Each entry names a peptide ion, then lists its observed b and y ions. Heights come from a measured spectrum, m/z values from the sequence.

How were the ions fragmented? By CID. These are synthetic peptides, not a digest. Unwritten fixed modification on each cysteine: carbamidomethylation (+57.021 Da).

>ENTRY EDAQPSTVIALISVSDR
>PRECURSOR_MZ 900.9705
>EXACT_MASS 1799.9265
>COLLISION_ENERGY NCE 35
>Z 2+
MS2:
377.178 <70> "y3", 444.173 <100> "b4",
476.246 <60> "y4", 563.278 <400> "y5",
628.257 <10> "b6", 630.862 <10> "y12(2+)",
676.362 <190> "y6", 679.388 <100> "y13(2+)",
729.305 <30> "b7", 743.417 <60> "y14(2+)",
778.936 <30> "y15(2+)", 789.446 <130> "y7",
828.373 <100> "b8", 836.449 <30> "y16(2+)",
860.484 <230> "y8", 941.457 <60> "b9",
973.568 <250> "y9", 1012.495 <60> "b10",
1072.636 <120> "y10", 1125.579 <90> "b11",
1173.684 <40> "y11", 1238.663 <210> "b12",
1260.716 <30> "y12", 1325.695 <30> "b13",
1357.769 <999> "y13", 1424.763 <20> "b14",
1485.827 <20> "y14", 1626.822 <10> "b16"

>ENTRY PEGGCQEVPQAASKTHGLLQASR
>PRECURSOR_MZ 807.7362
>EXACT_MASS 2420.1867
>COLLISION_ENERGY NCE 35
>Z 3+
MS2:
284.124 <20> "b3", 333.188 <10> "y3",
341.146 <20> "b4", 372.722 <10> "y7(2+)",
441.251 <40> "y8(2+)", 461.247 <40> "y4",
491.775 <30> "y9(2+)", 501.176 <40> "b5",
555.823 <20> "y10(2+)", 574.331 <60> "y5",
599.339 <70> "y11(2+)", 629.235 <80> "b6",
634.857 <60> "y12(2+)", 670.376 <50> "y13(2+)",
687.415 <50> "y6", 720.333 <50> "b14(2+)",
734.405 <80> "y14(2+)", 744.436 <310> "y7",
758.277 <120> "b7", 770.857 <150> "b15(2+)",
782.931 <999> "y15(2+)", 832.466 <200> "y16(2+)",
839.386 <110> "b16(2+)", 857.346 <190> "b8",
867.897 <50> "b17(2+)", 881.495 <180> "y8",
896.987 <120> "y17(2+)", 924.439 <70> "b18(2+)",
954.399 <20> "b9", 961.016 <80> "y18(2+)",
980.981 <80> "b19(2+)", 982.543 <190> "y9",
1041.031 <30> "y19(2+)", 1045.010 <20> "b20(2+)",
1069.542 <60> "y20(2+)", 1080.529 <40> "b21(2+)",
1082.457 <20> "b10", 1098.053 <470> "y21(2+)",
1110.638 <30> "y10", 1124.045 <50> "b22(2+)",
1153.494 <50> "b11", 1162.574 <70> "y22(2+)",
1197.670 <50> "y11", 1224.531 <30> "b12",
1268.707 <30> "y12", 1311.563 <20> "b13",
1339.744 <10> "y13", 1439.658 <10> "b14",
1564.855 <40> "y15"

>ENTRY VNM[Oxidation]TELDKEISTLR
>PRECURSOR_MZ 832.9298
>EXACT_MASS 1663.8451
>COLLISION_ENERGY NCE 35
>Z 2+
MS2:
474.229 <125> "b8(2+)", 476.283 <500> "y4",
589.367 <624> "y5", 591.244 <250> "b5",
652.856 <125> "y11(2+)", 718.409 <749> "y6",
726.374 <624> "y12(2+)", 783.396 <749> "y13(2+)",
819.355 <250> "b7", 846.504 <999> "y7",
961.531 <749> "y8", 1074.615 <749> "y9",
1076.493 <375> "b9", 1189.577 <250> "b10",
1203.658 <250> "y10", 1304.706 <375> "y11"

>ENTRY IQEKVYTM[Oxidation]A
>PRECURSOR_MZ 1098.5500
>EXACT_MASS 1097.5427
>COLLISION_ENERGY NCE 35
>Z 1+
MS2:
371.193 <60> "b3", 499.287 <470> "b4",
501.201 <160> "y4", 598.356 <729> "b5",
600.270 <180> "y5", 728.365 <170> "y6",
761.419 <969> "b6", 857.407 <360> "y7",
862.467 <669> "b7", 985.466 <70> "y8",
1009.502 <999> "b8"

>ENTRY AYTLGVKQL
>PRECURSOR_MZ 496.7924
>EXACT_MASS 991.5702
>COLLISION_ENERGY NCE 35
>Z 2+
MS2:
235.108 <261> "b2", 260.160 <217> "y2",
336.155 <391> "b3", 379.742 <130> "y7(2+)",
388.255 <608> "y3", 431.245 <956> "b8(2+)",
449.239 <174> "b4", 461.274 <43> "y8(2+)",
506.261 <43> "b5", 544.345 <999> "y5",
605.329 <434> "b6", 657.429 <391> "y6",
733.424 <217> "b7", 758.477 <652> "y7",
861.483 <478> "b8"